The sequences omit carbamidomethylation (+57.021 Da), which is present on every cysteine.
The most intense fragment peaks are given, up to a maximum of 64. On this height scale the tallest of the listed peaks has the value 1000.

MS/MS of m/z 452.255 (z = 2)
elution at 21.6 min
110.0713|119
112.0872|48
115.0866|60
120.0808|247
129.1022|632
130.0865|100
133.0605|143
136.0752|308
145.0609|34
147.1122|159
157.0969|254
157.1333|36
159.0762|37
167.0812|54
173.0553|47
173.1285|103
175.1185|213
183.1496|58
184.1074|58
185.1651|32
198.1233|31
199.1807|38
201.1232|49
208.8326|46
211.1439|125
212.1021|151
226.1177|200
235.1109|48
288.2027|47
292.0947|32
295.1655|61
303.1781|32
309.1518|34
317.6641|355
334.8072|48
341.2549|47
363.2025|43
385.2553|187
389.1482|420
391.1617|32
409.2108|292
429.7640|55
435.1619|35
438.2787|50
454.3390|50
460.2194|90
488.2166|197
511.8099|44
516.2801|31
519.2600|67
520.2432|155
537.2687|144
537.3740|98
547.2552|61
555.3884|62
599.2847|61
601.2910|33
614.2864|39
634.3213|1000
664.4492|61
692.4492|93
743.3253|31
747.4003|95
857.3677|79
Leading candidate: GVIPQM[Dioxidation]VK, 85%
Elemental formula: C39H70N10O12S; Calculated monoisotopic mass: 902.4895 Da; Explained intensity: 57%; Backbone bonds with an ion: 5 of 7
Peak assignments: 147.1122 = y1 +K, 409.2108 = y3 +M[Dioxidation]V, 537.2687 = y4 +Q, 634.3213 = y5 +P, 317.6641 = y5(2+), 747.4003 = y6 +I, 157.0969 = b2 +GV, 130.0865 = y1-17, 519.2600 = y4-18, 520.2432 = y4-17, 309.1518 = y5-17(2+), 129.1022 = a2, 183.1496 = internal IP-28, 198.1233 = internal PQ-28, 211.1439 = internal IP, 226.1177 = internal PQ, 292.0947 = internal QM[Dioxidation], 389.1482 = internal PQM[Dioxidation], 391.1617 = internal QM[Dioxidation]V, 488.2166 = internal PQM[Dioxidation]V

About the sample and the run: Proteolysis: trypsin. Instrument used: Q Exactive. Fragmentation used: HCD.